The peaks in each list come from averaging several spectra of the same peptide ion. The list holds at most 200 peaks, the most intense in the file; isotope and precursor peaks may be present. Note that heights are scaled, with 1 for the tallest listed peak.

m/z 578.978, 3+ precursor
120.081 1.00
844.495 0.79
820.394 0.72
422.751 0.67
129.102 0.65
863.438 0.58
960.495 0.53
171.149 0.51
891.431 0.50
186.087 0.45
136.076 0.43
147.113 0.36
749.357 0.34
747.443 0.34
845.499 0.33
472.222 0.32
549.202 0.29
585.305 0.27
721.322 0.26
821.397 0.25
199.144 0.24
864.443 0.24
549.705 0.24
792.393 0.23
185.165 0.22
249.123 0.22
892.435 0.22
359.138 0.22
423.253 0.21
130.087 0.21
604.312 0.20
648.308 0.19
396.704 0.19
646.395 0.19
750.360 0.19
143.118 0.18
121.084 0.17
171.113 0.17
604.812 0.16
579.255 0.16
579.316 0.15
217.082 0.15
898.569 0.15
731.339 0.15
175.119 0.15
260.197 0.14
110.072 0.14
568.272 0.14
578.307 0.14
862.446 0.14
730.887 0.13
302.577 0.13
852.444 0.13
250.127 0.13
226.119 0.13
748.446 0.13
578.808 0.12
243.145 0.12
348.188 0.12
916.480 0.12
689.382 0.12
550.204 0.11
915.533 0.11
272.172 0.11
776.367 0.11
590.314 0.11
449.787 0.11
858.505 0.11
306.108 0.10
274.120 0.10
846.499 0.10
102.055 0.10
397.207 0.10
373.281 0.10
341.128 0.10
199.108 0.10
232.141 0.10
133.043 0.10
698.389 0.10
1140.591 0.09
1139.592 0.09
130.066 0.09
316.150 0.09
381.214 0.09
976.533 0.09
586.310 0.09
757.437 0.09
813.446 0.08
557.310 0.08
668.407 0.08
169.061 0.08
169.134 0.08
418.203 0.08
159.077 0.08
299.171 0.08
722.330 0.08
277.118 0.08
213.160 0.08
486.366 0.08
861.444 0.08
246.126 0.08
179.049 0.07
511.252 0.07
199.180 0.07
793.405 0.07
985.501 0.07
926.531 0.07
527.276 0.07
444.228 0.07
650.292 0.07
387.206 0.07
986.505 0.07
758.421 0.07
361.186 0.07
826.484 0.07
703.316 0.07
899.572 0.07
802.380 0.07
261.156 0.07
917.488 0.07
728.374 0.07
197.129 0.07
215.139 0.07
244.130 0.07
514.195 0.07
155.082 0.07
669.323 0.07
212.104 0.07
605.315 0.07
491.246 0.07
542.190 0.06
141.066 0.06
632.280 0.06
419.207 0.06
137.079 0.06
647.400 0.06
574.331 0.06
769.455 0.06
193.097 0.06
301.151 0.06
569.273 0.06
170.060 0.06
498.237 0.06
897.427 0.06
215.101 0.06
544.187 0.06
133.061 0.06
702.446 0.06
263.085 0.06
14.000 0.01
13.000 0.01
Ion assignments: [(147.113, "y1 +K"), (260.197, "y2 +L"), (373.281, "y3 +L"), (486.366, "y4 +I"), (646.395, "y5 +C(+57.02)"), (747.443, "y6 +T"), (844.495, "y7 +P"), (422.751, "y7(2+)"), (915.533, "y8 +A"), (648.308, "b6"), (749.357, "b7 +T"), (820.394, "b8 +A"), (891.431, "b9 +A"), (130.087, "y1-NH3"), (826.484, "y7-H2O"), (731.339, "b7-H2O"), (802.380, "b8-H2O"), (129.102, "a2"), (792.393, "a8"), (863.438, "a9"), (226.119, "int(TAA-H2O)"), (244.130, "int(TAA)"), (341.128, "int(PTC(+57.02)-H2O)"), (359.138, "int(PTC(+57.02))"), (387.206, "int(C(+57.02)IL)"), (472.222, "int(PTC(+57.02)I)"), (585.305, "int(PTC(+57.02)IL)"), (698.389, "int(PTC(+57.02)ILL)"), (133.043, "imm C(cam)"), (136.076, "imm Y"), (137.079, "imm Y iso1"), (423.253, "y7(2+) iso1"), (586.310, "int(PTC(+57.02)IL) iso1"), (647.400, "y5 iso1"), (748.446, "y6 iso1"), (750.360, "b7 iso1"), (793.405, "a8 iso1"), (821.397, "b8 iso1"), (845.499, "y7 iso1"), (846.499, "y7 iso2"), (864.443, "a9 iso1"), (892.435, "b9 iso1")]
Suggested sequence: VGYRGDTAAPTC(+57.02)ILLK
Estimated probability: 0.99
Also possible: -
Mods: carbamidomethylation on C12
Elemental formula: C76H127N21O23S
Bond coverage: 10 of 15

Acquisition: The sample analysed here came from Escherichia coli. MS/MS fragmentation: HCD.